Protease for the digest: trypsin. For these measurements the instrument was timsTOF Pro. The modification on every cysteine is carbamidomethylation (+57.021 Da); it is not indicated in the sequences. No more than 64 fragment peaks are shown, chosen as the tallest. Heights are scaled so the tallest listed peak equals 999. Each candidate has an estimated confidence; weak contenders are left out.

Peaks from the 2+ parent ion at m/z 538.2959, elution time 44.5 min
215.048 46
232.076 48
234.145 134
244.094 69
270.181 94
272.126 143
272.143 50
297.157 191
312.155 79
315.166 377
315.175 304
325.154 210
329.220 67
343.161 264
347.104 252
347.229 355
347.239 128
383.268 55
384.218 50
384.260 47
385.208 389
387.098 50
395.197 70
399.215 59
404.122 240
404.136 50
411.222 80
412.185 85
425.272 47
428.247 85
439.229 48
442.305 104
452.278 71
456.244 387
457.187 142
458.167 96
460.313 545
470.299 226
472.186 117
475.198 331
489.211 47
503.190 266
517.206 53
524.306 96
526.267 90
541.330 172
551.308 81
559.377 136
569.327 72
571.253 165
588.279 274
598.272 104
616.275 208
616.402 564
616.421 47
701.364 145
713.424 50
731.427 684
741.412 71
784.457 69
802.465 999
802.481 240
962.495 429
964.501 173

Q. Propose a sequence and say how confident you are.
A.
* LCADGVLLSK [0.99]

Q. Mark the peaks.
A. y2 (234.15); int. ADG (244.09); int. GVL (270.18); int. DGV (272.13); y3-H2O (329.22); int. ADGV (343.16); int. CAD (347.10); y3 (347.23); int. DGVL (385.21); int. CADG (404.12); y4-H2O (442.31); y4 (460.31); a5 (489.21); b5 (517.21); y5 (559.38); a6 (588.28); b6 (616.28); y6 (616.40); y7-H2O (713.42); y7 (731.43); y8-H2O (784.46); y8 (802.47); y9 (962.50)

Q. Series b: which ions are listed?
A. b5 and b6.

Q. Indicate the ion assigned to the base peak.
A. The peak at m/z 802.465 is the ion y8, which here means the last 8 residues (ADGVLLSK), charge 1+.

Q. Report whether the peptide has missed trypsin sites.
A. Zero.

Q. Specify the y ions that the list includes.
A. y2, y3, y4, y5, y6, y7, y8 and y9.